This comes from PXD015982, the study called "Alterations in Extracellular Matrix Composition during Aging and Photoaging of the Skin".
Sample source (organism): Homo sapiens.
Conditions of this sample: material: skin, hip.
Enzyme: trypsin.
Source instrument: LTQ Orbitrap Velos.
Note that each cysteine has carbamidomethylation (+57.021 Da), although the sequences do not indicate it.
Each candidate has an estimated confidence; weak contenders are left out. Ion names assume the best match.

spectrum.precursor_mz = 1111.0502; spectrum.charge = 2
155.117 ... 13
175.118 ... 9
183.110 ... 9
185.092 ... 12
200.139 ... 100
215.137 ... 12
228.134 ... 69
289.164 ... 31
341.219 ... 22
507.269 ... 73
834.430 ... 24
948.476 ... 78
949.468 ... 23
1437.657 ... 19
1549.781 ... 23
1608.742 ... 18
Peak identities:
| m/z | ion |
|---|---|
| 175.118 | y1 |
| 289.164 | y2 |
| 507.269 | y4 |
| 834.430 | y7 |
| 948.476 | y8 |
| 228.134 | b2 |
| 341.219 | b3 |
| 200.139 | a2 |
Best hit: NIITTELNSATDNPMVFANR [fairly confident]
Modifications: none; Precursor mass error: +0.6 ppm; Share of listed intensity explained: 76%; Backbone bonds with an ion: 7 of 19; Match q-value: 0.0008; Protein match: Histidine ammonia-lyase (HAL, P42357); Protein positions: 416-435; Organism: Homo sapiens